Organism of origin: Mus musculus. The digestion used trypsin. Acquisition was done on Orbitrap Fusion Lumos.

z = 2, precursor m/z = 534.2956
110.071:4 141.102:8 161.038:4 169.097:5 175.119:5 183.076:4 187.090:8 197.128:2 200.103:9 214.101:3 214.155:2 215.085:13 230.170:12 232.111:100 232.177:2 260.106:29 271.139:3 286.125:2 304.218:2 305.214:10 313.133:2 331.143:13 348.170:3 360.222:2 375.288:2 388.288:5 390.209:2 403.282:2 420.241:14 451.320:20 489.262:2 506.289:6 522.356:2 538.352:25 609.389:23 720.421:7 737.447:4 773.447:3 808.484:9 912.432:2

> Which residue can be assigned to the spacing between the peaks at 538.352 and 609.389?
The separation is 71.037, consistent with alanine (A) at residue mass 71.037.

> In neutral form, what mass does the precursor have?
Neutral mass = 2 × (m/z − 1.00728) = 1066.577 Da.

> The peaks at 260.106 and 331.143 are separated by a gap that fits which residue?
The difference is 71.037, which corresponds to alanine (A), residue mass 71.037.

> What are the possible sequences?
1. C[Carbamidomethyl]VAQASK[TMTpro]	near certain

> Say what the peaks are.
int(AQ) at 200.103 | a2 at 232.111 | b2 at 260.106 | int(AQA) at 271.139 | intact tag at 305.214 | b3-H2O at 313.133 | b3 at 331.143 | y4-H2O++ at 360.222 | y1 at 451.320 | y2 at 538.352 | y3 at 609.389 | y4-NH3 at 720.421 | y4 at 737.447 | y5 at 808.484

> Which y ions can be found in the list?
y1, y2, y3, y4 and y5.

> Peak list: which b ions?
b2 and b3.

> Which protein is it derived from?
26S proteasome non-ATPase regulatory subunit 11 (Psmd11, Q8BG32), residues 289 to 295.